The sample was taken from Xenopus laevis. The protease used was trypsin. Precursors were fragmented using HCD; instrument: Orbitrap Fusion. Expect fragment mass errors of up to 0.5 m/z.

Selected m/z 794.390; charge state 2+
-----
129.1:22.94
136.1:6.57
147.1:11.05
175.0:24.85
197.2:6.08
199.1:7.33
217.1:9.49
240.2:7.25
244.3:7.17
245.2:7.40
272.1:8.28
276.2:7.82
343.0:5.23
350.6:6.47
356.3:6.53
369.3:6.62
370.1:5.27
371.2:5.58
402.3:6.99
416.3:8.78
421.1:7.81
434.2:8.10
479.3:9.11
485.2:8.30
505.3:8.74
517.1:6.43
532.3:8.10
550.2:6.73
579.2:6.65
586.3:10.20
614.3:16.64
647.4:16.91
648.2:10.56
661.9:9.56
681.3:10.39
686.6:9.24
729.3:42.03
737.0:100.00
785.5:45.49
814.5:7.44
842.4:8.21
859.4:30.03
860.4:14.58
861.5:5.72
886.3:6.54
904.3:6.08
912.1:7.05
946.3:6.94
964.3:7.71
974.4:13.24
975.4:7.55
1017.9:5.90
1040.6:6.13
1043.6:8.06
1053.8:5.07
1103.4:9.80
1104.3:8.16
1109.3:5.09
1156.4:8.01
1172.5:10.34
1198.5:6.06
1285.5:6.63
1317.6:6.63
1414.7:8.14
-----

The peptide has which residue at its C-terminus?
R (arginine).

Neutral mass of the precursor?
Computed: 1586.765 Da. Method: (m/z − 1.00728) × 2.

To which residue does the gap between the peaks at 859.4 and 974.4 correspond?
Observed difference: 115.0. Matching residue: aspartate (D). Residue mass: 115.0.

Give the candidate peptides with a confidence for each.
DRNVEDLSGGELQR (confidence 0.99)

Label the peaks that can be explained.
737.0 (y13(2+)); 785.5 (precursor-H2O(2+)); 729.3 (b6); 859.4 (y8); 175.0 (y1); 614.3 (b5); 860.4 (y8 M+1); 974.4 (y9); 1172.5 (b11); 586.3 (a5); 1103.4 (y10); 416.3 (y3); 485.2 (b4); 272.1 (b2); 842.4 (b7); 1104.3 (y10 M+1); 1043.6 (b10); 975.4 (y9 M+1); 814.5 (a7); 244.3 (a2); 1285.5 (b12); 369.3 (b3-NH3)

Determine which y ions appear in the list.
y1, y3, y8, y9, y10 and y13.

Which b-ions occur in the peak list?
b2, b4, b5, b6, b7, b10, b11 and b12.